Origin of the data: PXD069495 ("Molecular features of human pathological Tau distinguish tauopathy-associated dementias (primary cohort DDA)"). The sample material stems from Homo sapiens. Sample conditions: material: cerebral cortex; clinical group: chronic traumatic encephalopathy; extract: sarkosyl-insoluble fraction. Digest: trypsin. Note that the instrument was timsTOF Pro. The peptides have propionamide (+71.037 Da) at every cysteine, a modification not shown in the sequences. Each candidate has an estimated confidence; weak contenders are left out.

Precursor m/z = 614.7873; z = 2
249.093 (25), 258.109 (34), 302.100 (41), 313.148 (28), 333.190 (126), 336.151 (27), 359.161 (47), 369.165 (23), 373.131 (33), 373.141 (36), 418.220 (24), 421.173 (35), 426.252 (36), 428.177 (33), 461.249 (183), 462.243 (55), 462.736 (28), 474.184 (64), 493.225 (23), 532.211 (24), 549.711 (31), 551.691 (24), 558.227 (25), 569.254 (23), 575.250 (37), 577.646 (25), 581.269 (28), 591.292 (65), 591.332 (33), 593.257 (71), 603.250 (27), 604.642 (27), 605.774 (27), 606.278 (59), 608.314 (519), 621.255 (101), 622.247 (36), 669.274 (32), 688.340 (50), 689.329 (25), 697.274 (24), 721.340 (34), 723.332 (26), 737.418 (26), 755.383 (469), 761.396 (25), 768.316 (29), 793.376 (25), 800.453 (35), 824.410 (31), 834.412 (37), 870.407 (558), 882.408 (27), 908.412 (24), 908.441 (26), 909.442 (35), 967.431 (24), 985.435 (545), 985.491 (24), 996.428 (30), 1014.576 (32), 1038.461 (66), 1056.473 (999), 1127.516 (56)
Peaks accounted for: 1056.473 y9+; 870.407 y7+; 985.435 y8+; 608.314 y5+; 755.383 y6+; 461.249 y4+; 333.190 y3+; 621.255 b6+; 593.257 a6+; 1038.461 y9-H2O+; 591.292 y5-NH3+; 474.184 b5+; 606.278 prec-NH3++; 1127.516 y10+; 359.161 b4+; 302.100 int. ADD; 258.109 int. AAD; 768.316 b7+; 605.774 prec-H2O++; 603.250 b6-H2O+; 967.431 y8-H2O+; 493.225 y8++
Peptide call: TAADDFFQGTR, probability 99%
Molecular formula: C53H77N15O19 | Mass error: +6.5 ppm | Matched intensity: 77% | Protein: Dihydropyrimidinase-related protein 1 (CRMP1, Q14194) | Taxon: Homo sapiens | Observed mass: 1227.560 Da